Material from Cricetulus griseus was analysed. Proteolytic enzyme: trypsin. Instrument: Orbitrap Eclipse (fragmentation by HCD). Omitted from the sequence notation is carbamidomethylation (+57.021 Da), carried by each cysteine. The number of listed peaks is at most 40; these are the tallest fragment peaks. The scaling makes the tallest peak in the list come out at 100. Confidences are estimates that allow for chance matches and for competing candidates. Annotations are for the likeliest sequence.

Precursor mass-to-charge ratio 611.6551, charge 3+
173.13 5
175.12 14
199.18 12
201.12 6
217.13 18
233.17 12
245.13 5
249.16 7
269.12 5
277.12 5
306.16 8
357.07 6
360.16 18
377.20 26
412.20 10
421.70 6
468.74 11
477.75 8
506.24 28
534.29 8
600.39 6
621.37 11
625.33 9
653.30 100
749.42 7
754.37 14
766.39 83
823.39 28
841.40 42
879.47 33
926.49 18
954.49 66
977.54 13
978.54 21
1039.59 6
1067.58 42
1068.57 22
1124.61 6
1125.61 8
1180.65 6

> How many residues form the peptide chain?
15 amino acid residues.

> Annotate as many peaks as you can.
internal SL-CO	173.13
y_1	175.12
internal SL	201.12
b_2-NH3	269.12
internal FE	277.12
y_2	306.16
y_3	377.20
b_7-H2O++	412.20
b_8-H2O++	468.74
b_8++	477.75
y_4	506.24
b_9++	534.29
b_5	625.33
y_5	653.30
b_6	754.37
y_6	766.39
b_7-H2O	823.39
b_7	841.40
y_7	879.47
a_8	926.49
b_8	954.49
b_9	1067.58
b_10	1180.65

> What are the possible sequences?
ERPIEESLLLFEAMR
Confidence in the match: very strong
Runners-up: nothing close

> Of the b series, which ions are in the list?
b5, b6, b7, b8, b9 and b10.

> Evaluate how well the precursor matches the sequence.
Against the calculated m/z of 611.6573, the error is -3.7 ppm.